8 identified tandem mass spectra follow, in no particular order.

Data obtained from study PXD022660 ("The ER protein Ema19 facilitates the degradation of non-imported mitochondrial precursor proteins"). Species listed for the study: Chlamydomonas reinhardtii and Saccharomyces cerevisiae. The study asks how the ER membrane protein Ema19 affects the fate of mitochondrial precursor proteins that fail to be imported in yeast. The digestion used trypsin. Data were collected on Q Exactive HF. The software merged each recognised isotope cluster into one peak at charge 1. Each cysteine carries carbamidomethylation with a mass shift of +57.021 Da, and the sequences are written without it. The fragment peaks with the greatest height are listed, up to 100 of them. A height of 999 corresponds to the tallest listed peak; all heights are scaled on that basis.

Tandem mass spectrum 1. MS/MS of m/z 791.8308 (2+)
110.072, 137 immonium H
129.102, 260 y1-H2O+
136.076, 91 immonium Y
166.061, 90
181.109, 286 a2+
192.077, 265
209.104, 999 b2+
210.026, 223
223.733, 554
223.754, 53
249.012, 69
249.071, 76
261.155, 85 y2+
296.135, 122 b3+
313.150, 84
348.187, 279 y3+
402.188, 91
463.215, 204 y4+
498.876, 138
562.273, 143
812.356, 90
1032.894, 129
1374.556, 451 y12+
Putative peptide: AHSCNNSSYVDSNK
Probability: 90%
Not ruled out: none
Mods: only the fixed ones | Calculated mass: 1581.6478 Da | Bond coverage: 5 of 13 | Protein's organism: Saccharomyces cerevisiae | Measured neutral mass: 1581.647 Da

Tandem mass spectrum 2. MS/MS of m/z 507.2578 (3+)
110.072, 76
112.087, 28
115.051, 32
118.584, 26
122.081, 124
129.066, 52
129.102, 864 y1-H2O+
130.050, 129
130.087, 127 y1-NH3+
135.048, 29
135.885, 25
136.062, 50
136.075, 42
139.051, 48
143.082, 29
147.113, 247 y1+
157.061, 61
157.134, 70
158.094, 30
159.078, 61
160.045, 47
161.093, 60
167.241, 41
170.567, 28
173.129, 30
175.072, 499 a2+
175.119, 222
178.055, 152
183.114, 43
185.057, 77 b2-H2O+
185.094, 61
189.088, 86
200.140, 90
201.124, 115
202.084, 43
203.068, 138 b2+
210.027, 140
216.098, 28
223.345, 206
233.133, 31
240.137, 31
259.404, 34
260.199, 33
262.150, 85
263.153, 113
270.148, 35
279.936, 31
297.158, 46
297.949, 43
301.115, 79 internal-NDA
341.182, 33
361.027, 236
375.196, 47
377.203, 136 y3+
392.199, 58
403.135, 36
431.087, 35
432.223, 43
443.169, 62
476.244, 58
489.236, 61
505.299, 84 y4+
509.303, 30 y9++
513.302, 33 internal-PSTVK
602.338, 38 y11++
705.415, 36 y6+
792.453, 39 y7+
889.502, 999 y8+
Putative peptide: DSNDAKPSTVKTEK
Probability: 99%
Not ruled out: none
Mods: none | Calculated mass: 1518.7526 Da | Bond coverage: 9 of 13 | Protein's organism: Saccharomyces cerevisiae | Measured neutral mass: 1518.752 Da

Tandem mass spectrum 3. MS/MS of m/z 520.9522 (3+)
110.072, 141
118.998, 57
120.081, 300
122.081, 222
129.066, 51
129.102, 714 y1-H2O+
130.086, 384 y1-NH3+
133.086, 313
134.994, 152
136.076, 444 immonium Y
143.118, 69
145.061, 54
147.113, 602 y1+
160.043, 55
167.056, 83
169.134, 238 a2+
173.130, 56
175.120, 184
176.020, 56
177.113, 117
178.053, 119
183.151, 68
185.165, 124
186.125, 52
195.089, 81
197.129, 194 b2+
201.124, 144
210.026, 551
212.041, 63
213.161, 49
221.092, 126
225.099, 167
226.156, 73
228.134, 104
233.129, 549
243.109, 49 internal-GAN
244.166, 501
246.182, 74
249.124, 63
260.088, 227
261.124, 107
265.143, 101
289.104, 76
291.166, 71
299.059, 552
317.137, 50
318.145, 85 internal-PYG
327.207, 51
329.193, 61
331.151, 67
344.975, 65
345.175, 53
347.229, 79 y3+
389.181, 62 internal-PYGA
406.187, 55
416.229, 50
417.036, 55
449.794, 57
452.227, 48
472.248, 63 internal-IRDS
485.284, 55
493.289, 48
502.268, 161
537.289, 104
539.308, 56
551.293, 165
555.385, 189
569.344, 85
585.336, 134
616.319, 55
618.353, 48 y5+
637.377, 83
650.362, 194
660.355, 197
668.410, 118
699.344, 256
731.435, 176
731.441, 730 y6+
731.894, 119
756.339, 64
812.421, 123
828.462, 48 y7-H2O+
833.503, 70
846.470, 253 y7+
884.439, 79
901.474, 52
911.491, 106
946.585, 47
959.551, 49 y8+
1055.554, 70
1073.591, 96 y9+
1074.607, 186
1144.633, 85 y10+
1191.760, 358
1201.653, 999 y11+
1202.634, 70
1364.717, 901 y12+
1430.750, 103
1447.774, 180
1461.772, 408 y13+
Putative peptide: VPYGANIDIRDSIK
Probability: 99%
Not ruled out: none
Mods: none | Calculated mass: 1559.8308 Da | Bond coverage: 11 of 13 | Protein's organism: Saccharomyces cerevisiae | Measured neutral mass: 1559.835 Da

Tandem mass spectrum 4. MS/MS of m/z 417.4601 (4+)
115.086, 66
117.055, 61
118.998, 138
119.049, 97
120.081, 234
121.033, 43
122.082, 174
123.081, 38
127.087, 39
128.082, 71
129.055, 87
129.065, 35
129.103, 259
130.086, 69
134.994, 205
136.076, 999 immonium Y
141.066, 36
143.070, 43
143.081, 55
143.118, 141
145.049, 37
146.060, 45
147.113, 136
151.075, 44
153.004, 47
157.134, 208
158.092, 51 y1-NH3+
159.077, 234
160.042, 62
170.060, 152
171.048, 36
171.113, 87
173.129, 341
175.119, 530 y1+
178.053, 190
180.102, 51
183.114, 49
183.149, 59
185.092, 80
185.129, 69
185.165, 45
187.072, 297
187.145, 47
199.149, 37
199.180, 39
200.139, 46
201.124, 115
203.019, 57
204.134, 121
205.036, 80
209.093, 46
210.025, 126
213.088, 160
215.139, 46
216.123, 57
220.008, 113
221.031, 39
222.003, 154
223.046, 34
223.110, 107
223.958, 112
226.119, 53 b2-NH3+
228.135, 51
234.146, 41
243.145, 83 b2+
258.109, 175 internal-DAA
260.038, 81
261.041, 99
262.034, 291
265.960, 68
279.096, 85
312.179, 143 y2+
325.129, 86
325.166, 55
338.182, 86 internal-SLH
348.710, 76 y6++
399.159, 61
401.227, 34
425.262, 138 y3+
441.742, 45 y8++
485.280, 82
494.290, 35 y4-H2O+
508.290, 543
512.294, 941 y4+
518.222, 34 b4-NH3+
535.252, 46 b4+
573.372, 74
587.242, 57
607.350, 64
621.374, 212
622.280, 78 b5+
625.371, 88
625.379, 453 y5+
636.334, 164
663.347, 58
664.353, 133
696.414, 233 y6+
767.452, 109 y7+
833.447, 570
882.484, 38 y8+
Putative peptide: NKYESYDAALSLHR
Probability: 99%
Not ruled out: none
Mods: none | Calculated mass: 1665.8111 Da | Bond coverage: 11 of 13 | Protein's organism: Saccharomyces cerevisiae | Measured neutral mass: 1665.811 Da

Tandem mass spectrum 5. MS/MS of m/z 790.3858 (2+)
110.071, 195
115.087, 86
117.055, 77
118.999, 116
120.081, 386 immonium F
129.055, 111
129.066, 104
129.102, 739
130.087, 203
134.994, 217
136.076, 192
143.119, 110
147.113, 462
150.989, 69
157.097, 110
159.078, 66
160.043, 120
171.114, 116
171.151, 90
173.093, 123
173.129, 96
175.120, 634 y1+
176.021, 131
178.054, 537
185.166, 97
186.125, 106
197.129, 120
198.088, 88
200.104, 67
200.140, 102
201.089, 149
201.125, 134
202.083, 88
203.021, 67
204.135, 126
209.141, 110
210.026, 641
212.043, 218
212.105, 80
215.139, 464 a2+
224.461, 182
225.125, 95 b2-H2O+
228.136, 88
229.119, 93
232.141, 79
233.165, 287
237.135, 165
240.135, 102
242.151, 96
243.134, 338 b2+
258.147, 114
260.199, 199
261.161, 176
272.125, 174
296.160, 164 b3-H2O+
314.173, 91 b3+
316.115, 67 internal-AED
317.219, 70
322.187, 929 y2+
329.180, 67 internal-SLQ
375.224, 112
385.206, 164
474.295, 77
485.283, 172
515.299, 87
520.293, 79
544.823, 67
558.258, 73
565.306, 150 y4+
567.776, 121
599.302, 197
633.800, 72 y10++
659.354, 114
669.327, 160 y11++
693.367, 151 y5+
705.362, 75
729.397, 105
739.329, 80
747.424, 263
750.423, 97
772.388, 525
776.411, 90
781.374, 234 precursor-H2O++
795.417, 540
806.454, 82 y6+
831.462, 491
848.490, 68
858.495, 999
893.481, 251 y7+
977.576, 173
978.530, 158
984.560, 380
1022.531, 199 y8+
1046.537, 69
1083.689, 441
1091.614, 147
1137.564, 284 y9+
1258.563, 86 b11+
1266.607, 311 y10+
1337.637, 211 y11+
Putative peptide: ELAEDESLQKDFR
Probability: 99%
Not ruled out: none
Mods: none | Calculated mass: 1578.7526 Da | Bond coverage: 10 of 12 | Protein's organism: Saccharomyces cerevisiae | Measured neutral mass: 1578.757 Da

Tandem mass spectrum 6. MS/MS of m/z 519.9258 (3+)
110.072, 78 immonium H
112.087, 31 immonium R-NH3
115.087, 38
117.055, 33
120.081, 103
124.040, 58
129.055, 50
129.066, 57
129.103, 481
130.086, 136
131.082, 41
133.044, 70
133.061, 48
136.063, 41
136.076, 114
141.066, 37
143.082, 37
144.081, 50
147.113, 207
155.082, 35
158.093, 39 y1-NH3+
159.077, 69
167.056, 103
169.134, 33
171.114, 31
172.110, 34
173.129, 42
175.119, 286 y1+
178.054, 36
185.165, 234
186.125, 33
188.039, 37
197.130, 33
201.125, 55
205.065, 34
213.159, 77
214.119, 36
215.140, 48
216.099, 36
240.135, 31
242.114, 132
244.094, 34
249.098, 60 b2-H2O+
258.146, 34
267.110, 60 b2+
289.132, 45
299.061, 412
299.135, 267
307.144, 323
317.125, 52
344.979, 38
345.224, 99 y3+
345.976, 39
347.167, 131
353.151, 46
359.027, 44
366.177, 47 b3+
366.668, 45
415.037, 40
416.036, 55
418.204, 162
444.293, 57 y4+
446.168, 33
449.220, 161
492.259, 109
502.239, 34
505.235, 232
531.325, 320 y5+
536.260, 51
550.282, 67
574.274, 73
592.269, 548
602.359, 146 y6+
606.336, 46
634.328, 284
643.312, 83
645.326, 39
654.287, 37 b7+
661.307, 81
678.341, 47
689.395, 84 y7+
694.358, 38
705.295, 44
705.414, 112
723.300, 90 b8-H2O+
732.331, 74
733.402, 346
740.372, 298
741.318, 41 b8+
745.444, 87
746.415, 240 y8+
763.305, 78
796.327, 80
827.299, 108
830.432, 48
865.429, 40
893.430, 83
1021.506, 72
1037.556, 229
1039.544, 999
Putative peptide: EHVSGGSSAGSASVVAR
Probability: 99%
Not ruled out: none
Mods: none | Calculated mass: 1556.7543 Da | Bond coverage: 11 of 16 | Protein's organism: Saccharomyces cerevisiae | Measured neutral mass: 1556.756 Da

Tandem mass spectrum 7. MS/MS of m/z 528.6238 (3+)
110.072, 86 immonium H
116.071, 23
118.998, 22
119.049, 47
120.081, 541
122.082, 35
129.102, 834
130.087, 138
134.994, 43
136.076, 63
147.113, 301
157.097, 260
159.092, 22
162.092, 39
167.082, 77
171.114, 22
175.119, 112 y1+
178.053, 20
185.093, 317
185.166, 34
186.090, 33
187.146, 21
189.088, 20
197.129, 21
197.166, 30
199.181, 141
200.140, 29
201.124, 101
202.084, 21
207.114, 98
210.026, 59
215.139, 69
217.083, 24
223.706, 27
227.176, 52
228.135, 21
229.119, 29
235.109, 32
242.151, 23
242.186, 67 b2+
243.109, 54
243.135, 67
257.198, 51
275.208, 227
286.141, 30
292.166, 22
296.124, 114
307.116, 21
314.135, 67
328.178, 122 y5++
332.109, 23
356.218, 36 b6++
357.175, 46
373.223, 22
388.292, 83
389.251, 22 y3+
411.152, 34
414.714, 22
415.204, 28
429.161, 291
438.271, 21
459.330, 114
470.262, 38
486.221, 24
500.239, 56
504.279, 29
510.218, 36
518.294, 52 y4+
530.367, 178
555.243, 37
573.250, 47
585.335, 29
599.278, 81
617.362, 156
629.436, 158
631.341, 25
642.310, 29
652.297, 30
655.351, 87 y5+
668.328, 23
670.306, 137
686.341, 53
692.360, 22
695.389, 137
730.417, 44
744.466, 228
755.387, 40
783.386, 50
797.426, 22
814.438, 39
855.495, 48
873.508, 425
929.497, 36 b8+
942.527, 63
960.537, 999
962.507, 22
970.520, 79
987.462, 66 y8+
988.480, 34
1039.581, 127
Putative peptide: KLELINSMHETIR
Probability: 90%
Not ruled out: none
Mods: none | Calculated mass: 1582.8501 Da | Bond coverage: 7 of 12 | Protein's organism: Saccharomyces cerevisiae | Measured neutral mass: 1582.850 Da

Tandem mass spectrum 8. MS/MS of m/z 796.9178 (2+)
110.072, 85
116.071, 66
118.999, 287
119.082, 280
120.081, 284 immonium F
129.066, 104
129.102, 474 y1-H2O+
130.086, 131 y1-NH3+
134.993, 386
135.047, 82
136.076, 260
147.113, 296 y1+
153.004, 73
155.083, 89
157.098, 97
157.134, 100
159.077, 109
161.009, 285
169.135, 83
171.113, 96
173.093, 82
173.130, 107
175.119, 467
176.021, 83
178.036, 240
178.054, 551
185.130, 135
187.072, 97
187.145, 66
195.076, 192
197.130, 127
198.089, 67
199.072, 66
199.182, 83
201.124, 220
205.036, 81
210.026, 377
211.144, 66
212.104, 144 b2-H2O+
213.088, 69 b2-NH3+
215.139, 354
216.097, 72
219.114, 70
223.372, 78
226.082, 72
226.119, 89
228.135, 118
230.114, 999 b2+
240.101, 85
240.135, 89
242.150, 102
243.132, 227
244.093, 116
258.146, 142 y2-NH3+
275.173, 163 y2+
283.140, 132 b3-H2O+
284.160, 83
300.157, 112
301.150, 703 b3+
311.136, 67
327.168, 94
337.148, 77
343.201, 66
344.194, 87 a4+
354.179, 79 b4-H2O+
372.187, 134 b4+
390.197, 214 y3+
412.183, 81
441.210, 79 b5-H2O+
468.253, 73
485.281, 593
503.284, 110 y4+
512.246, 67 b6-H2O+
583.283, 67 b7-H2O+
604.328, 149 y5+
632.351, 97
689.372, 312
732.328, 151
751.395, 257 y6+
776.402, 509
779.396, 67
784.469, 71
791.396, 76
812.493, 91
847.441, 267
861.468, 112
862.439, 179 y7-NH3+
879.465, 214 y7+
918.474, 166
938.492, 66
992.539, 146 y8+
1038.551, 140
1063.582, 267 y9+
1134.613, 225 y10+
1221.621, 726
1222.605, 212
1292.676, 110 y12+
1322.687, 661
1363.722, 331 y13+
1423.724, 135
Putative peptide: TQAASAAIQFTIDQK
Probability: 99%
Not ruled out: none
Mods: none | Calculated mass: 1591.8206 Da | Bond coverage: 13 of 14 | Protein's organism: Saccharomyces cerevisiae | Measured neutral mass: 1591.821 Da